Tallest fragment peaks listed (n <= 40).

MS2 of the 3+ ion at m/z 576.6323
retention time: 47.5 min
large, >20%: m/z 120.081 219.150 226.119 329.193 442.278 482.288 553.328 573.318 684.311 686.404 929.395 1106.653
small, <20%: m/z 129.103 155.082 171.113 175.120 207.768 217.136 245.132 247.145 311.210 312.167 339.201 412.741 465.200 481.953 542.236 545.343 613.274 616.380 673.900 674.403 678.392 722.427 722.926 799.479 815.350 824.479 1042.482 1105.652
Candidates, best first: {"GAEHFAAMNLLMLPGR": 0.99}
PTMs: none; Molecular formula: C76H122N22O20S2; Calculated monoisotopic mass: 1726.8647 Da; Precursor error: +6.0 ppm; Bonds covered: 10 of 15; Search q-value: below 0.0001; Observed mass: 1726.875 Da
Explained peaks: 120.081 [imm. F], 155.082 [internal PG], 175.120 [y1], 217.136 [internal LM-CO], 245.132 [internal LM], 312.167 [y3-NH3], 329.193 [y3], 442.278 [y4], 465.200 [b9^2], 542.236 [b5], 573.318 [y5], 613.274 [b6], 684.311 [b7], 686.404 [y6], 799.479 [y7], 815.350 [b8], 929.395 [b9], 1042.482 [b10]

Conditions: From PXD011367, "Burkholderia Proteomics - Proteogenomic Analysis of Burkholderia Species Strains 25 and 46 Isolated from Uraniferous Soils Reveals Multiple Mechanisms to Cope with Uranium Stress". The sample material stems from Burkholderia sp. H5.7(2011). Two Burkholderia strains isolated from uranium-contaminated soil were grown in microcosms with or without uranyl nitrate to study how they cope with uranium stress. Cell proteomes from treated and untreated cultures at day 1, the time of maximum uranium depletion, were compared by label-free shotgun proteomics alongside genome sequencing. Conditions of this sample: strain: SRS-46; genome: SAMN08567954; material: cells; treatment: untreated (no uranium); dose: 0 µM uranium; time: 1 day; medium: 4 M medium with 0.04% yeast extract. Cleavage enzyme: trypsin. Instrument for these spectra: Q Exactive.